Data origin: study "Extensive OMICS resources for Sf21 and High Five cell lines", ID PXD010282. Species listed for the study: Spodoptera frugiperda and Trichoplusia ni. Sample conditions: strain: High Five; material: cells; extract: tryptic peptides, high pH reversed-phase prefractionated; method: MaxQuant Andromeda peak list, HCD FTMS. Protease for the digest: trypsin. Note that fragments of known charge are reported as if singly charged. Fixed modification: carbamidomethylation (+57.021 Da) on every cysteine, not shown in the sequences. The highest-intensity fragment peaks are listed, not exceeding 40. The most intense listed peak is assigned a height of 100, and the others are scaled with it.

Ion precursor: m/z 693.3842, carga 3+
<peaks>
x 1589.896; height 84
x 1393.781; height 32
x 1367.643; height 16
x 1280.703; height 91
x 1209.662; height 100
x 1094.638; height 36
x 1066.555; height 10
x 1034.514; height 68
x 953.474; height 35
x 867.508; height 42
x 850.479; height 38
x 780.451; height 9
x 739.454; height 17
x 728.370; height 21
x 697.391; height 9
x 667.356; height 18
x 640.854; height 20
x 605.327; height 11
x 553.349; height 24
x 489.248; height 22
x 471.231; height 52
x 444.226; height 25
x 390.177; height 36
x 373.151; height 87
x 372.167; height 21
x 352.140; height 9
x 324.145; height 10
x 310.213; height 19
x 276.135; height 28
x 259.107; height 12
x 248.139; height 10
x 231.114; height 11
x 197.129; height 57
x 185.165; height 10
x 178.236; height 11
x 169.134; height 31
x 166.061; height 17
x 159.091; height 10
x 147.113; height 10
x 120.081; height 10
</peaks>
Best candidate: QFNVPVIADGGIQSVGHIVK
How sure: 0.99
Other candidates: none
Molecular formula: C94H152N26O27
Monoisotopic mass: 2077.1320 Da
Matched intensity: 79%
Bond coverage: 11 of 19
Measured neutral mass: 2077.131 Da
Residues whose order the peaks leave open: Q1-F2, P5-V6, G10-I12, S14-V15, G16-V19
Ions assigned:
<peaks>
x 1589.896; height 84; id y16
x 1393.781; height 32; id y14
x 1367.643; height 16; id unassigned
x 1280.703; height 91; id y13
x 1209.662; height 100; id y12
x 1094.638; height 36; id y11
x 1066.555; height 10; id unassigned
x 1034.514; height 68; id unassigned
x 953.474; height 35; id unassigned
x 867.508; height 42; id y8
x 850.479; height 38; id y8-NH3
x 780.451; height 9; id b7-H2O
x 739.454; height 17; id y7
x 728.370; height 21; id unassigned
x 697.391; height 9; id y14(2+)
x 667.356; height 18; id b6-H2O
x 640.854; height 20; id y13(2+)
x 605.327; height 11; id y12(2+)
x 553.349; height 24; id y5
x 489.248; height 22; id b4
x 471.231; height 52; id b4-H2O
x 444.226; height 25; id unassigned
x 390.177; height 36; id b3
x 373.151; height 87; id b3-NH3
x 372.167; height 21; id b3-H2O
x 352.140; height 9; id unassigned
x 324.145; height 10; id unassigned
x 310.213; height 19; id int PVI
x 276.135; height 28; id b2
x 259.107; height 12; id b2-NH3
x 248.139; height 10; id a2
x 231.114; height 11; id unassigned
x 197.129; height 57; id int VP
x 185.165; height 10; id unassigned
x 178.236; height 11; id unassigned
x 169.134; height 31; id int VP-CO
x 166.061; height 17; id unassigned
x 159.091; height 10; id unassigned
x 147.113; height 10; id y1
x 120.081; height 10; id immonium F
</peaks>